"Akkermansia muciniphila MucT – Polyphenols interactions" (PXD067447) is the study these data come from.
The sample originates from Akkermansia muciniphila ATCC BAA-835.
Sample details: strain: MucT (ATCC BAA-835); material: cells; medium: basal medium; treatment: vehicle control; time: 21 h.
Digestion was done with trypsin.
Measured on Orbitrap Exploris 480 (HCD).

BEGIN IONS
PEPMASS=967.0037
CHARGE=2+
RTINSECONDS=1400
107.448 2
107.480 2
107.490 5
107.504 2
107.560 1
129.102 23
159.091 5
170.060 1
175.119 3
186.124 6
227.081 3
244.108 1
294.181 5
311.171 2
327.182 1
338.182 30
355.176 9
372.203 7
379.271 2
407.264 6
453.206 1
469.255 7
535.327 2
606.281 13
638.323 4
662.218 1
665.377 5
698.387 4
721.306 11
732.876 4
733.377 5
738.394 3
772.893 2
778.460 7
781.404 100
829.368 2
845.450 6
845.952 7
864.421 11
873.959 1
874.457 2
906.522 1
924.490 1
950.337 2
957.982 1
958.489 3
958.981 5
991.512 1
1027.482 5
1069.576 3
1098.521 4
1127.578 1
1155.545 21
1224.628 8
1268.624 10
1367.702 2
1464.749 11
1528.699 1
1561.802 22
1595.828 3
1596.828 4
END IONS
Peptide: WGKPPVIGAYPEGKDYR (0.99)
Modifications: none; Cleavages seen: 14 of 16; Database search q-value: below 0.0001; Observed mass: 1931.993 Da
Fragment matches:
ion	m/z
imm(W)	159.091
y1	175.119
internal-GK	186.124
b2	244.108
internal-PPV	294.181
y2	338.182
b3-NH3	355.176
b3	372.203
internal-PPVI	407.264
y3	453.206
b4	469.255
internal-PPVIGA	535.327
y5	638.323
b6	665.377
y13²⁺	732.876
y13²⁺ isotope	733.377
y14-NH3²⁺	772.893
b7	778.460
y14²⁺	781.404
y15²⁺	845.450
y15²⁺ isotope	845.952
y7	864.421
y16²⁺	873.959
y16²⁺ isotope	874.457
b9	906.522
prec-NH3²⁺	958.489
y8	1027.482
b10	1069.576
y9	1098.521
y10	1155.545
y11	1268.624
y12	1367.702
y13	1464.749
y14	1561.802
b15	1595.828
b15 isotope	1596.828